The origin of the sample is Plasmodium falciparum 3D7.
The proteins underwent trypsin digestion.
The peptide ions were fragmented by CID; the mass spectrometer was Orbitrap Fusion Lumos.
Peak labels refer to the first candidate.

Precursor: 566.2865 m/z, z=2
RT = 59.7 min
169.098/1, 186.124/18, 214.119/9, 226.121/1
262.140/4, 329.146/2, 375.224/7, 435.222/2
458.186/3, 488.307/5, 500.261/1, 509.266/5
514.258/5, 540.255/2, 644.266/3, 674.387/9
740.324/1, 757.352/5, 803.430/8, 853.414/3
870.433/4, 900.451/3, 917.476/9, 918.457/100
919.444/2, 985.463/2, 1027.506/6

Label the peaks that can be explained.
262.140 (y2), 375.224 (y3), 488.307 (y4), 674.387 (y5), 803.430 (y6), 918.457 (y7), 509.266 (y8(2+)), 214.119 (b2), 329.146 (b3), 458.186 (b4), 644.266 (b5), 757.352 (b6), 870.433 (b7), 985.463 (b8), 900.451 (y7-H2O), 500.261 (y8-H2O(2+)), 740.324 (b6-NH3), 853.414 (b7-NH3), 186.124 (a2)

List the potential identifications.
NVDEWILN[+0.9840]K
Match confidence: 0.99